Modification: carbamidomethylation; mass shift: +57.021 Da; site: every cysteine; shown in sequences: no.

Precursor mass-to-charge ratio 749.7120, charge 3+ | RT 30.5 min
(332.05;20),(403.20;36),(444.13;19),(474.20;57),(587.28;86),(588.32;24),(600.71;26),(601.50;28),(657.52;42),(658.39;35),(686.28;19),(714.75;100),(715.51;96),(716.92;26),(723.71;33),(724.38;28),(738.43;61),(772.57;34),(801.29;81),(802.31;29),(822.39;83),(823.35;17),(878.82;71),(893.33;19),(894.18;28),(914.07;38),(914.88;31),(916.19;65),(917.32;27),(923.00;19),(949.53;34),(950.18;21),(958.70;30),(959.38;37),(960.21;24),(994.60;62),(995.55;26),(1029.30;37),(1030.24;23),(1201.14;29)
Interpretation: QMSDSGELEKIIDDVLAANAK
Confidence in the match: 99%
Molecular formula: C94H159N25O36S; Theoretical neutral mass: 2246.1100 Da; Explained intensity: 49%; Bonds covered: 10 of 20; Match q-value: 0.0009; Protein: Aspartyl/glutamyl-tRNA(Asn/Gln) amidotransferase subunit B (gatB, B2U7W0); Residues: 424-444; Residues the ladder does not order: Q1-M2, S3-D4, S5-I11, N19-K21
Interpreted peaks: y3 = 332.05 | y4 = 403.20 | b4-H2O = 444.13 | y5 = 474.20 | y6 = 587.28 | y6 iso1 = 588.32 | b11-H2O^2 = 600.71 | y7 = 686.28 | b13^2 = 723.71 | y8 = 801.29 | y8 iso1 = 802.31 | y17^2 = 893.33 | b17-H2O^2 = 914.07 | y9 = 916.19 | y9 iso1 = 917.32 | b17^2 = 923.00 | b18-H2O^2 = 949.53 | b18^2 = 958.70 | y19^2 = 994.60 | y10 = 1029.30 | y10 iso1 = 1030.24

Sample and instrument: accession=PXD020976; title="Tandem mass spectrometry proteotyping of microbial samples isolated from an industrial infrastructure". Microbial isolates from water of two industrial radionuclide storage pools were cultured and identified by tandem mass spectrometry proteotyping (phylopeptidomics). Each isolate proteome was analysed to determine its taxonomy, with no experimental comparison between conditions. Protease: trypsin. Run on LTQ Orbitrap. Fragments were measured at unit resolution, so match them within 0.5 m/z.